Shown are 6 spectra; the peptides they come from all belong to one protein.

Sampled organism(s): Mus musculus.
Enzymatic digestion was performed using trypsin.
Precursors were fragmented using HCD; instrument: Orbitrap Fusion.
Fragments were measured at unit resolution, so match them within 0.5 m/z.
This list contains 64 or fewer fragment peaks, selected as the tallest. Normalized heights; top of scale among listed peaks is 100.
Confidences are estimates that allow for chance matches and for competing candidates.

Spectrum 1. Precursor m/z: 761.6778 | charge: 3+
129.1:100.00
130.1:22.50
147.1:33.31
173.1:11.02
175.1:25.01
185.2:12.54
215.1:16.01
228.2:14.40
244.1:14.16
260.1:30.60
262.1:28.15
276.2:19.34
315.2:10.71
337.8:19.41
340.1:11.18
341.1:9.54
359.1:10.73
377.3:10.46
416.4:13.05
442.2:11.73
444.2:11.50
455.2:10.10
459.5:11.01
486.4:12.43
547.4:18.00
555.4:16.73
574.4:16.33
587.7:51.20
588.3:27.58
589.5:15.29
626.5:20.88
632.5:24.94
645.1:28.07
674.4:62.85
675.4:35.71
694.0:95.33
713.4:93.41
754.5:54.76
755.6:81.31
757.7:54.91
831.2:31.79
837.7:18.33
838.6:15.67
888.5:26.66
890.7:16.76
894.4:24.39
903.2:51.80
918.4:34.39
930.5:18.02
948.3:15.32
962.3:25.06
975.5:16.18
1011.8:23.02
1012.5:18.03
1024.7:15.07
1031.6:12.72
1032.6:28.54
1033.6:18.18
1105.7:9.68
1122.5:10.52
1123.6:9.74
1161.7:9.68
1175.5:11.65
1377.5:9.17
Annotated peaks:
- 175.1: y1 +R
- 262.1: y2 +S
- 377.3: y3 +D
- 674.4: y6 +PSL
- 337.8: y6²⁺
- 888.5: y8 +LT
- 975.5: y9 +S
- 1032.6: y10 +G
- 1161.7: y11 +E
- 416.4: b8²⁺
- 918.4: b9 +S
- 1122.5: b11 +CT
- 626.5: b12²⁺ +E
- 1011.8: b20²⁺
- 340.1: b3-H2O
- 1377.5: b14-H2O
- 129.1: a1
- 244.1: y2-H2O or b4²⁺
- 675.4: y6+i
- 1033.6: y10+i
Suggested sequence: RNSEGSEASCTEGSLTPSLDSR - almost certain

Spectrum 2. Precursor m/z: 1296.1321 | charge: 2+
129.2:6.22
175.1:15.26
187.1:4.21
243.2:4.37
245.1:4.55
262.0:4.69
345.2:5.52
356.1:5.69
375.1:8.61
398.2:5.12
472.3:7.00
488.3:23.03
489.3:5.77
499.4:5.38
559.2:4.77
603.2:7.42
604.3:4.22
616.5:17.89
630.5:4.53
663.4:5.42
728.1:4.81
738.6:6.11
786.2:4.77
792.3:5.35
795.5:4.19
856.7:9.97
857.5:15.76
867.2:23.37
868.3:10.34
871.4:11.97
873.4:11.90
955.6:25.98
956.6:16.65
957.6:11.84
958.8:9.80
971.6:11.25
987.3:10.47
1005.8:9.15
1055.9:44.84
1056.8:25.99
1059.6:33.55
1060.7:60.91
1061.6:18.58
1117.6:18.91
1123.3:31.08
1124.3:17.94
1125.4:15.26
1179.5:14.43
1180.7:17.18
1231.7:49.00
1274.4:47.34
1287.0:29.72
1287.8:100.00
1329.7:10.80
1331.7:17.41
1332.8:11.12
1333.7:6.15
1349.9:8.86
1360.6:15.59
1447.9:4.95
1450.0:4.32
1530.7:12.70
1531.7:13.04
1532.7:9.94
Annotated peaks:
- 175.1: y1 +R
- 262.0: y2 +S
- 375.1: y3 +I
- 488.3: y4 +L
- 603.2: y5 +D
- 1231.7: y11
- 616.5: y11²⁺
- 738.6: y13²⁺ +ED
- 1060.7: y19²⁺
- 472.3: b4
- 559.2: b5 +S
- 987.3: b9
- 1360.6: b12 +EED
- 245.1: y2-NH3
- 1329.7: y12-NH3
- 187.1: a2
- 873.4: b8 or y7
- 1287.0: parent-H2O²⁺
- 489.3: y4+i
Suggested sequence: TIQESSNLNEEDTGVTNRDLISR - almost certain

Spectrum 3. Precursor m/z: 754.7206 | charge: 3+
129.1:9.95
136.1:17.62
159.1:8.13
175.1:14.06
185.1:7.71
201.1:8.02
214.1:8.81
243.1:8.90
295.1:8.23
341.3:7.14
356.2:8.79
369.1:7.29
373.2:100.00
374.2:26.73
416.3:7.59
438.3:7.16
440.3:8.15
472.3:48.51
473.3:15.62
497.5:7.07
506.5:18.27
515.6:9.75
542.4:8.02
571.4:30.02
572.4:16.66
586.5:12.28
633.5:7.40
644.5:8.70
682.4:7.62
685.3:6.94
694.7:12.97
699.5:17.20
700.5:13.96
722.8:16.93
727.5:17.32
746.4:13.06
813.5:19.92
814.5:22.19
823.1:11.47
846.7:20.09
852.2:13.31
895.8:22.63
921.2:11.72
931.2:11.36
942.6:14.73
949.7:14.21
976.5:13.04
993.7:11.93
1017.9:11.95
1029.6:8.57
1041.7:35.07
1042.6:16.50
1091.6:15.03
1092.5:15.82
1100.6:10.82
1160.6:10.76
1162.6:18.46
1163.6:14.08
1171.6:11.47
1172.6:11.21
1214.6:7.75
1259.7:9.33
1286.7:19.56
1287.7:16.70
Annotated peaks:
- 175.1: y1 +R
- 373.2: y3 +PT
- 472.3: y4 +V
- 571.4: y5 +V
- 699.5: y6 +Q
- 813.5: y7 +N
- 976.5: y8 +Y
- 1091.6: y9 +D
- 1162.6: y10 +A
- 1017.9: y19²⁺
- 727.5: b7
- 814.5: b8 +S
- 942.6: b9 +Q
- 1029.6: b10 +S
- 515.6: b10²⁺
- 1100.6: b11 +A
- 1171.6: b12 +A
- 586.5: b12²⁺
- 1286.7: b13 +D
- 846.7: b16²⁺ +YNQ
- 356.2: y3-NH3
- 682.4: y6-NH3
- 341.3: y6-H2O²⁺
- 506.5: b10-H2O²⁺
- 201.1: a2
- 136.1: imm Y
- 374.2: y3+i
- 473.3: y4+i
- 1163.6: y10+i
- 1287.7: b13+i
Suggested sequence: LDSLRAASQSAADYNQVVPTR - almost certain

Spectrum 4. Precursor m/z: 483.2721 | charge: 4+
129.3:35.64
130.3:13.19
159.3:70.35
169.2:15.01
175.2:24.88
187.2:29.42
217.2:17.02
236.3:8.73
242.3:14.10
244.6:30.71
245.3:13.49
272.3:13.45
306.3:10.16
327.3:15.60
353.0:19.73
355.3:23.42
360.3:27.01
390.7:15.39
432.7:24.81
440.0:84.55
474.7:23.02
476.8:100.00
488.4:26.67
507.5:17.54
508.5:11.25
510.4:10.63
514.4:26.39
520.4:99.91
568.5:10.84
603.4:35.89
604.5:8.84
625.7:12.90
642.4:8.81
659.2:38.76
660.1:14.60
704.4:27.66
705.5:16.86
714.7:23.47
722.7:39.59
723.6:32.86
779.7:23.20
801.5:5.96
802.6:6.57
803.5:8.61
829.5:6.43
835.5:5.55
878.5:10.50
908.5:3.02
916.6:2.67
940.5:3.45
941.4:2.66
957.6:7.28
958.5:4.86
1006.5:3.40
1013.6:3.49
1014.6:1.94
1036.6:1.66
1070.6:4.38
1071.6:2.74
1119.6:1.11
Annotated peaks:
- 175.2: y1 +R
- 360.3: y3 +GK
- 488.4: y4 +K
- 603.4: y5 +D
- 704.4: y6 +T
- 353.0: y6²⁺
- 803.5: y7 +V
- 916.6: y8 +L
- 306.3: y8³⁺
- 1013.6: y9 +P
- 507.5: y9²⁺
- 390.7: y10³⁺ +R
- 659.2: y11²⁺ +F
- 440.0: y11³⁺
- 779.7: y13²⁺ +LQ
- 520.4: y13³⁺
- 187.2: b2 +EG
- 1014.6: b8
- 878.5: b15²⁺
- 169.2: b2-H2O
- 355.3: b3-H2O
- 159.3: imm W
- 604.5: y5+i
Suggested sequence: EGWLQFRPLVTDKGKR - almost certain

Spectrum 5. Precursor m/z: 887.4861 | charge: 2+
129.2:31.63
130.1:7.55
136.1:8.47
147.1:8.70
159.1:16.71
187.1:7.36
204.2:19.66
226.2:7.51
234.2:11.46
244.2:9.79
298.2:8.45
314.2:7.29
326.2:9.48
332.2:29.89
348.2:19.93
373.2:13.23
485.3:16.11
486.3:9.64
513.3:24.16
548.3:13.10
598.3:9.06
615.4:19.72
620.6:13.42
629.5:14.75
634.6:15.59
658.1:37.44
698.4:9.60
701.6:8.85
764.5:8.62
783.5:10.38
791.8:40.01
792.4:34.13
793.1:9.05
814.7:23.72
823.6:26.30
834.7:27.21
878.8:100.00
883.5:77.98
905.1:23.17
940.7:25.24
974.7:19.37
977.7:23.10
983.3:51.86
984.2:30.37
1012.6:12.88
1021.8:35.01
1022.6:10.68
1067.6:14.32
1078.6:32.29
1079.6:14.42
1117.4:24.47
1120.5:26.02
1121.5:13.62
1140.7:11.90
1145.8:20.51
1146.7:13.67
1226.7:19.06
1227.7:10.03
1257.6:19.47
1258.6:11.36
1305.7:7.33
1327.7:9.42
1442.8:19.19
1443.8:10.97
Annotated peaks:
- 147.1: y1 +K
- 204.2: y2 +G
- 332.2: y3 +K
- 548.3: y5 +TD
- 701.6: y12²⁺
- 373.2: b3 +EGW
- 1226.7: b10
- 1327.7: b11 +T
- 1442.8: b12 +D
- 129.2: y1-H2O
- 314.2: y3-H2O
- 878.8: parent-H2O²⁺
- 1227.7: b10+i
- 1443.8: b12+i
Suggested sequence: EGWLQFRPLVTDKGK - almost certain

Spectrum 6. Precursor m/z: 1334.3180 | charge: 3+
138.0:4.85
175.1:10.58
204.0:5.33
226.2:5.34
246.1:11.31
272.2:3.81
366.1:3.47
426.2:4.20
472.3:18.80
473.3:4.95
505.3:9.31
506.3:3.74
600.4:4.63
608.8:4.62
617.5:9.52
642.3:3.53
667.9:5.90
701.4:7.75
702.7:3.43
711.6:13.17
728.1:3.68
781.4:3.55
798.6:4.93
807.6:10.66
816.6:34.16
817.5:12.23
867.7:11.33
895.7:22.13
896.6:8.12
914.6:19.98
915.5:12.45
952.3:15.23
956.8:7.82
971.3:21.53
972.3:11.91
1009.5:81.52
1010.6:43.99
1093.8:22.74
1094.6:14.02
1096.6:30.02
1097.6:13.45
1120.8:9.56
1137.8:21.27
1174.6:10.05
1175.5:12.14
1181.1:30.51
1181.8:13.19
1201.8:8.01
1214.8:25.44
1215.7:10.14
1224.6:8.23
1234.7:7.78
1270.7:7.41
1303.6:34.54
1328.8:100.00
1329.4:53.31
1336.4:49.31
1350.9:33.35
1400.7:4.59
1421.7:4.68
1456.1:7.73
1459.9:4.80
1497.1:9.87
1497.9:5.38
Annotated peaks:
- 175.1: y1 +R
- 246.1: y2 +A
- 472.3: y4 +PE
- 600.4: y5 +Q
- 1009.5: y9
- 505.3: y9²⁺
- 1096.6: y10 +S
- 617.5: y11²⁺ +H
- 667.9: y12²⁺ +T
- 1421.7: y13 +S
- 711.6: y13²⁺
- 816.6: y15²⁺ +PI
- 895.7: y17²⁺ +GT
- 952.3: y18²⁺ +L
- 1093.8: y21²⁺ +PSV
- 1201.8: y23²⁺ +ES
- 1181.1: y34³⁺
- 1174.6: b12
- 1303.6: b13 +E
- 1400.7: b14 +P
- 956.8: b19²⁺
- 1497.1: b30²⁺
- 1328.8: parent-H2O³⁺
- 473.3: y4+i
- 1010.6: y9+i
- 1097.6: y10+i
Suggested sequence: TSASDLSRGEGLEPQAESPSVLGTPISTHSPPSQQPEAR - almost certain

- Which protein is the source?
  Rho GTPase-activating protein 21 (Arhgap21, Q6DFV3).